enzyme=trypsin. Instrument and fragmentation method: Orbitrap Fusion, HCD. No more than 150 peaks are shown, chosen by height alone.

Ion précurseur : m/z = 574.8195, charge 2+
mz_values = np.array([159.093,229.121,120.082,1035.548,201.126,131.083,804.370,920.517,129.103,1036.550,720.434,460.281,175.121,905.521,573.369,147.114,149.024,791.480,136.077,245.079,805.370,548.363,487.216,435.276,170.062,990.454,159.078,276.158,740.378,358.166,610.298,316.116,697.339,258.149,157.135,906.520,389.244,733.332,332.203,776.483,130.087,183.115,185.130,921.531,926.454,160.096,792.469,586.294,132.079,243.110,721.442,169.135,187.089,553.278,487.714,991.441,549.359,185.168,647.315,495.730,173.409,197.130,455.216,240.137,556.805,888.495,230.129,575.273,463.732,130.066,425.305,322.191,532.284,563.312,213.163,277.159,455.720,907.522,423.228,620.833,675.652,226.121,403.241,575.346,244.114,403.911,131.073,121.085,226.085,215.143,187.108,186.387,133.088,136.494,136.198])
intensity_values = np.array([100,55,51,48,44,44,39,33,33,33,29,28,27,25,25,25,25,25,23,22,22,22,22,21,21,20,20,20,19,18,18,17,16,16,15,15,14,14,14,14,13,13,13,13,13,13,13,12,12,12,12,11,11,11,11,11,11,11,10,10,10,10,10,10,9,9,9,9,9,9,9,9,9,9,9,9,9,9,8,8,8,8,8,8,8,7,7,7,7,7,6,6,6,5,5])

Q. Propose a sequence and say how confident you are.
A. IDEAFLAIEK (99%)

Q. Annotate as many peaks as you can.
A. 229.121 b2; 120.082 imm(F); 1035.548 y9; 201.126 a2; 920.517 y8; 129.103 y1-H2O; 1036.550 y9 M+1; 720.434 y6; 460.281 y4; 147.114 y1; 791.480 y7; 276.158 y2; 358.166 b3; 316.116 internal DEA; 258.149 y2-H2O; 389.244 y3; 130.087 y1-NH3; 721.442 y6 M+1; 277.159 y2 M+1; 403.241 internal AFLA; 121.085 imm(F) M+1
Looks chimeric with: SAWAM(ox)YFEK/2 at m/z 574.77, with 159.078 b2; 423.228 y3; 586.294 y4; 733.332 y5; 804.370 y6; 990.454 y7